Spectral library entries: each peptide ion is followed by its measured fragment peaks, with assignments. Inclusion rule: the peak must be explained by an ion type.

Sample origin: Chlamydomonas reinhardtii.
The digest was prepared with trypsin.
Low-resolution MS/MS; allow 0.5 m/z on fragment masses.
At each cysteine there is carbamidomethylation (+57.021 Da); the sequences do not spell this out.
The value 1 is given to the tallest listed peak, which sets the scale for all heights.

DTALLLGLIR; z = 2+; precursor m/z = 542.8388
- [270.01] 0.105 "b3-H2O"
- [288.15] 0.295 "y2 or b3"
- [401.20] 0.443 "y3 or b4"
- [458.23] 0.702 "y4"
- [459.30] 0.211 "y4 13C"
- [514.24] 0.252 "b5"
- [533.94] 1.000 "parent-H2O²⁺"
- [571.37] 0.427 "y5"
- [572.34] 0.165 "y5 13C"
- [627.32] 0.514 "b6"
- [628.34] 0.175 "b6 13C"
- [684.41] 0.369 "y6"
- [797.47] 0.254 "y7 or b8"
- [868.59] 0.091 "y8"
- [910.63] 0.119 "b9"
Posterior probability: 99%

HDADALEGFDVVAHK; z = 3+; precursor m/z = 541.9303
- [436.85] 0.651 "y8²⁺"
- [454.26] 0.409 "y4"
- [492.12] 0.608 "b5-H2O or y9-H2O²⁺"
- [510.26] 0.577 "b5"
- [623.25] 0.654 "b6"
- [668.44] 0.483 "y6"
- [739.17] 1.000 "b14²⁺"
- [752.33] 0.384 "b7"
- [809.37] 0.341 "b8"
- [872.44] 0.454 "y8"
Posterior probability: 99%

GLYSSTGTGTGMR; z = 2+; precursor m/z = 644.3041
- [363.17] 0.057 "y3"
- [421.12] 0.181 "b4"
- [521.27] 0.112 "y5"
- [550.38] 0.079 "y11-H2O²⁺"
- [559.48] 0.285 "y11²⁺"
- [609.38] 0.093 "b6"
- [622.23] 0.088 "y6"
- [635.40] 1.000 "parent-H2O²⁺"
- [679.34] 0.200 "y7"
- [680.48] 0.089 "y7 13C"
- [749.34] 0.062 "b8-H2O"
- [780.35] 0.105 "y8"
- [867.47] 0.098 "y9"
- [954.45] 0.136 "y10"
- [955.47] 0.068 "y10 13C"
Posterior probability: 99%